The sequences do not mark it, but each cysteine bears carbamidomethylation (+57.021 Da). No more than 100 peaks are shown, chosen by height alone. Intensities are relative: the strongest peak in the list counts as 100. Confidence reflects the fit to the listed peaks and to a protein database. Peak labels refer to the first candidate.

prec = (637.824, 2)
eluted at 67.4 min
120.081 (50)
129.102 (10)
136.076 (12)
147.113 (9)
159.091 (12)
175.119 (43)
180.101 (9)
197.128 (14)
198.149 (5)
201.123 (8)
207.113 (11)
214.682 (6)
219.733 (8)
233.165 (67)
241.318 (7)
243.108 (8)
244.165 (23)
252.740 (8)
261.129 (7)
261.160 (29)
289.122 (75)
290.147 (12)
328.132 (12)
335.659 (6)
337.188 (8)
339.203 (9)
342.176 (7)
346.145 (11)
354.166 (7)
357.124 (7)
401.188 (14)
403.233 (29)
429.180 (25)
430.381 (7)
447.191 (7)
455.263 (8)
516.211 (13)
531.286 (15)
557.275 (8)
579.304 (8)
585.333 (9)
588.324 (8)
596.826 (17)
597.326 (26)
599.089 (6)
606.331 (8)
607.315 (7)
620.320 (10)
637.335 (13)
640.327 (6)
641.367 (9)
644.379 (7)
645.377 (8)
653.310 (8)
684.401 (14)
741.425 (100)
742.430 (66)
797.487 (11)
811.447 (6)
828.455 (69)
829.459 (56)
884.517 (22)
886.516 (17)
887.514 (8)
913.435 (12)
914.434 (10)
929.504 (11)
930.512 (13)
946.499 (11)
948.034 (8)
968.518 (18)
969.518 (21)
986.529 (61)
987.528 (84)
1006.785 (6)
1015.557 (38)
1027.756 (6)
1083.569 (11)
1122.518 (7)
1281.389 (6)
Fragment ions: 175.12 y1 | 290.15 y2 | 403.23 y3 | 531.29 y4 | 644.38 y5 | 741.43 y6 | 828.46 y7 | 929.50 y8 | 986.53 y9 | 289.12 b2 | 346.15 b3 | 447.19 b4 | 968.52 y9-H2O | 328.13 b3-H2O | 429.18 b4-H2O | 516.21 b5-H2O | 261.13 a2 | 339.20 PLQ internal | 742.43 y6+i | 829.46 y7+i | 930.51 y8+i | 969.52 y9-H2O+i
Candidate: [+27.9949]-IM[+15.9949]GTSPLQIDR, highly likely
Modified residues: formylation on the N-terminus and oxidation on M2 | Chemical formula: C53H91N15O19S | Monoisotopic mass: 1273.6336 Da | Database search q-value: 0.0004 | Protein match: Carbamoyl-phosphate synthase [ammonia], mitochondrial (Cps1, Q8C196) | Protein positions: 1075-1085 | Order not fixed by the main ion series: I1-M2

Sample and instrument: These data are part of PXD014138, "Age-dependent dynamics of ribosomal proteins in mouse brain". The origin of the sample is Mus musculus. The sample: strain: CD-1 IGS. Cleavage enzyme: trypsin. The data come from Orbitrap Fusion.